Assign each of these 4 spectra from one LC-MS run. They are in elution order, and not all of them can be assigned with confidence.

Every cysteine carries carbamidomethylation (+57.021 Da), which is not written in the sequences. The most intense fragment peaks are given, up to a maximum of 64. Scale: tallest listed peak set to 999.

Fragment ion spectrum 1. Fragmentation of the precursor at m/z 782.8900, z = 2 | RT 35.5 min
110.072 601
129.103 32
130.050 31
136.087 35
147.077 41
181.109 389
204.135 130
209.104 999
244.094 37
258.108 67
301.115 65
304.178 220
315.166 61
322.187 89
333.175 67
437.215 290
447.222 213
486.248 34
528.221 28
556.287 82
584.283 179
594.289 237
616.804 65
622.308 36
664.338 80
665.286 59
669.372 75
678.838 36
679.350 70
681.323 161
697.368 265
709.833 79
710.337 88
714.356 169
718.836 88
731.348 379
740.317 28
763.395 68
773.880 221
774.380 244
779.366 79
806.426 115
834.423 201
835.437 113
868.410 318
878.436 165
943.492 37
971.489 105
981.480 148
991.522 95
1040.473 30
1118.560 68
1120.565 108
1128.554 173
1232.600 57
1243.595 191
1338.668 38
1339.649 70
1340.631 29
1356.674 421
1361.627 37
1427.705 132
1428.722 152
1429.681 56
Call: HALDFIHHFNEGK (prob. 0.99)
Ions assigned:
| m/z | ion |
|---|---|
| 204.135 | y2 |
| 333.175 | y3 |
| 447.222 | y4 |
| 594.289 | y5 |
| 731.348 | y6 |
| 868.410 | y7 |
| 981.480 | y8 |
| 1128.554 | y9 |
| 1243.595 | y10 |
| 622.308 | y10(2+) |
| 1356.674 | y11 |
| 678.838 | y11(2+) |
| 1427.705 | y12 |
| 714.356 | y12(2+) |
| 209.104 | b2 |
| 322.187 | b3 |
| 437.215 | b4 |
| 584.283 | b5 |
| 697.368 | b6 |
| 834.423 | b7 |
| 971.489 | b8 |
| 486.248 | b8(2+) |
| 1118.560 | b9 |
| 1232.600 | b10 |
| 616.804 | b10(2+) |
| 1361.627 | b11 |
| 681.323 | b11(2+) |
| 709.833 | b12(2+) |
| 129.103 | y1-18 |
| 315.166 | y3-18 |
| 1338.668 | y11-18 |
| 1339.649 | y11-17 |
| 304.178 | b3-18 |
| 679.350 | b6-18 |
| 181.109 | a2 |
| 556.287 | a5 |
| 669.372 | a6 |
| 943.492 | a8 |
| 773.880 | prec-18(2+) |
| 774.380 | prec-17(2+) |
| 244.094 | int(NE) |
| 301.115 | int(NEG) |
| 528.221 | int(HFNE) |
| 110.072 | H immonium |
| 710.337 | b12(2+) isotope |

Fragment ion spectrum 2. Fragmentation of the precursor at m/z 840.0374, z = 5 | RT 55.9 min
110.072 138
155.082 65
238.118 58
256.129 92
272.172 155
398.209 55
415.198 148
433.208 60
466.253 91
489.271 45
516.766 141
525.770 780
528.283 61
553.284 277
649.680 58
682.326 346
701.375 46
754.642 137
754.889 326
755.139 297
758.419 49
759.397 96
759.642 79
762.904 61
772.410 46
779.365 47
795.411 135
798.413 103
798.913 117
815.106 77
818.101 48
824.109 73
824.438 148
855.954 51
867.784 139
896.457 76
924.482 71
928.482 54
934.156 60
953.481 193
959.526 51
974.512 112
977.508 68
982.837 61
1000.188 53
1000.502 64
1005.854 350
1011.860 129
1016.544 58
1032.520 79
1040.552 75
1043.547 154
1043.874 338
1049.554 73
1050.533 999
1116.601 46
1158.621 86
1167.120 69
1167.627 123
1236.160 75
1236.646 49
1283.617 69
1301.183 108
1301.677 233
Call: GSRKWNYIYDKLSVHVTALTHMPTFSIPGTLESGHPR (prob. 0.99)
Ions assigned:
| m/z | ion |
|---|---|
| 272.172 | y2 |
| 466.253 | y4 |
| 553.284 | y5 |
| 682.326 | y6 |
| 795.411 | y7 |
| 398.209 | y7(2+) |
| 896.457 | y8 |
| 953.481 | y9 |
| 1050.533 | y10 |
| 525.770 | y10(2+) |
| 798.413 | y15(2+) |
| 1283.617 | b10 |
| 762.904 | b12(2+) |
| 855.954 | b14(2+) |
| 924.482 | b15(2+) |
| 649.680 | b16(3+) |
| 1116.601 | b19(2+) |
| 1167.120 | b20(2+) |
| 824.109 | b21(3+) |
| 1301.183 | b22(2+) |
| 867.784 | b22(3+) |
| 982.837 | b25(3+) |
| 1011.860 | b26(3+) |
| 1049.554 | b27(3+) |
| 1032.520 | y10-18 |
| 516.766 | y10-18(2+) |
| 1158.621 | b20-17(2+) |
| 155.082 | int(PG) |
| 238.118 | int(PGT-18) |
| 256.129 | int(PGT) |
| 433.208 | int(PTFS) |
| 110.072 | H immonium |
| 798.913 | y15(2+) isotope |
| 824.438 | b21(3+) isotope |
| 1167.627 | b20(2+) isotope |
| 1301.677 | b22(2+) isotope |

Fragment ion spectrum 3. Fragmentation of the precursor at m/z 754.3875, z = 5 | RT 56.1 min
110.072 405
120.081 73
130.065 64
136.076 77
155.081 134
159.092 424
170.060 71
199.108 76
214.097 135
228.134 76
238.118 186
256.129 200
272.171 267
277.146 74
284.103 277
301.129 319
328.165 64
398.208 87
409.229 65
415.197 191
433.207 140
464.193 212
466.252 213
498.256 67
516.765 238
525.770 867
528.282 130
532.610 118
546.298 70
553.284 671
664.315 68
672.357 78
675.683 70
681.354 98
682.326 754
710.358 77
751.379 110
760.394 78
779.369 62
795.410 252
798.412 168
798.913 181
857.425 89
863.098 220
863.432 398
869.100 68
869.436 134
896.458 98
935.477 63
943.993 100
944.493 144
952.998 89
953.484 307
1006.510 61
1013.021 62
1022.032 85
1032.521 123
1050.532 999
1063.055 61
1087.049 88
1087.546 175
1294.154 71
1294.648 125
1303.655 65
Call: WNYIYDKLSVHVTALTHMPTFSIPGTLESGHPR (prob. 0.99)
Ions assigned:
| m/z | ion |
|---|---|
| 272.171 | y2 |
| 409.229 | y3 |
| 466.252 | y4 |
| 553.284 | y5 |
| 277.146 | y5(2+) |
| 682.326 | y6 |
| 795.410 | y7 |
| 398.208 | y7(2+) |
| 896.458 | y8 |
| 953.484 | y9 |
| 1050.532 | y10 |
| 525.770 | y10(2+) |
| 798.412 | y15(2+) |
| 532.610 | y15(3+) |
| 301.129 | b2 |
| 464.193 | b3 |
| 710.358 | b11(2+) |
| 952.998 | b16(2+) |
| 681.354 | b17(3+) |
| 1087.049 | b18(2+) |
| 869.100 | b22(3+) |
| 664.315 | y6-18 |
| 935.477 | y9-18 |
| 1032.521 | y10-18 |
| 516.765 | y10-18(2+) |
| 284.103 | b2-17 |
| 751.379 | b12-17(2+) |
| 943.993 | b16-18(2+) |
| 944.493 | b16-17(2+) |
| 1013.021 | b17-17(2+) |
| 1294.154 | b22-18(2+) |
| 155.081 | int(PG) |
| 199.108 | int(PT) |
| 238.118 | int(PGT-18) |
| 256.129 | int(PGT) |
| 433.207 | int(PTFS) |
| 498.256 | int(PGTLE) |
| 110.072 | H immonium |
| 120.081 | F immonium |
| 136.076 | Y immonium |
| 159.092 | W immonium |
| 798.913 | y15(2+) isotope |
| 869.436 | b22(3+) isotope |
| 1087.546 | b18(2+) isotope |
| 1294.648 | b22-18(2+) isotope |

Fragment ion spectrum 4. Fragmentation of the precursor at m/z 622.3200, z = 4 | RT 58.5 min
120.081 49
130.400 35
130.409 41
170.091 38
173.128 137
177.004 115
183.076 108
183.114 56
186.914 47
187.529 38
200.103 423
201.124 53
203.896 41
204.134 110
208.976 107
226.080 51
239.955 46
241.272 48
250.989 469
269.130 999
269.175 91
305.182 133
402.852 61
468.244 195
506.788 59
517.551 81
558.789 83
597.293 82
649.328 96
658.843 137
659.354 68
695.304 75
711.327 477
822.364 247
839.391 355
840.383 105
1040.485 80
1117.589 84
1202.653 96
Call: AQN[Deamidated]PLGSQHISLSLSLQNEYTGK (prob. 0.40) or AQNPLGSQ[Deamidated]HISLSLSLQNEYTGK (prob. 0.30) or AQNPLGSQHISLSLSLQNEYTGK selected as M+1 (prob. 0.10) or AQNPLGSQHISLSLSLQ[Deamidated]NEYTGK (prob. 0.05)
Ions assigned, assuming the first:
| m/z | ion |
|---|---|
| 204.134 | y2 |
| 305.182 | y3 |
| 468.244 | y4 |
| 597.293 | y5 |
| 711.327 | y6 |
| 839.391 | y7 |
| 200.103 | b2 |
| 822.364 | y7-17 |
| 183.076 | b2-17 |
| 173.128 | int(IS-28) |
| 183.114 | int(IS-18) |
| 201.124 | int(IS) |

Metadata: Sample organism: Homo sapiens. Digested with trypsin. The experiment used HCD for fragmentation.